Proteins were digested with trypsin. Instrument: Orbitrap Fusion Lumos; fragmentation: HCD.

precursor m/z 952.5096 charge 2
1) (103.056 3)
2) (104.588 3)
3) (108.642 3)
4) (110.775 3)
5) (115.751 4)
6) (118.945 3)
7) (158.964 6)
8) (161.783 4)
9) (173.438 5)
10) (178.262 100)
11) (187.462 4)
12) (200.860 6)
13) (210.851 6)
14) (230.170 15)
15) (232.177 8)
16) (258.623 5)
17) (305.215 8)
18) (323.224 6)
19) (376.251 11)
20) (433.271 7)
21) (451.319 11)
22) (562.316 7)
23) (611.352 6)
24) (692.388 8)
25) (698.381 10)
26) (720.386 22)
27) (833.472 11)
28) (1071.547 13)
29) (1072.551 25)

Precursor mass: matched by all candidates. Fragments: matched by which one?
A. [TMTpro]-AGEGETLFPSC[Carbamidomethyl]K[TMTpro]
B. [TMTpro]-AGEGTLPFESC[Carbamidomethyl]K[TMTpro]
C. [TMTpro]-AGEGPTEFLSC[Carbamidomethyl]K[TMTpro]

B, sequence [TMTpro]-AGEGTLPFESC[Carbamidomethyl]K[TMTpro].

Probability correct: 0.99
Identified fragments: 305.215 is cleaved tag; 376.251 is b1; 433.271 is b2; 451.319 is y1; 562.316 is b3; 611.352 is y2; 692.388 is a5; 698.381 is y3; 720.386 is b5; 833.472 is b6; 1071.547 is y6